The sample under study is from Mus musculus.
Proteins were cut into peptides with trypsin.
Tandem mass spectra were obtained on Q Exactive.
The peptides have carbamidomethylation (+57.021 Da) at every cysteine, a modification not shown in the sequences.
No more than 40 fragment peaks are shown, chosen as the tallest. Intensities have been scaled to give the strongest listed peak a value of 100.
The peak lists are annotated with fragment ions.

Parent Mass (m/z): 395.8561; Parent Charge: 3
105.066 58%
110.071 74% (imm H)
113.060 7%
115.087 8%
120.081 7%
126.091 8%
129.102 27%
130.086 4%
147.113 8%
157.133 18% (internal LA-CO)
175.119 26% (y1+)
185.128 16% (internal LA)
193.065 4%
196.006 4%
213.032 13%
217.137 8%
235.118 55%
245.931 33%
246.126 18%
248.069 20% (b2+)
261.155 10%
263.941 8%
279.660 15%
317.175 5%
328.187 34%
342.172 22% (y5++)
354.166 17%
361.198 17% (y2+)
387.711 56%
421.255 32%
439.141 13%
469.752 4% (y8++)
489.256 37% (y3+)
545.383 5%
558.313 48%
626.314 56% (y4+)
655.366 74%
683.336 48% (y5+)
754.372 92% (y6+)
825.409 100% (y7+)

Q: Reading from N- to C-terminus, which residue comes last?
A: That is arginine (R).

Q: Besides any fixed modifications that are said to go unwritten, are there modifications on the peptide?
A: No, none to report.

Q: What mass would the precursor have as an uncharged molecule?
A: With 1.00728 as the proton mass, (m/z − 1.00728) × 3 = 1184.546 Da.

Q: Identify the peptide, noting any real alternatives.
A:
#1 SCLAAGHQWR, probability 99%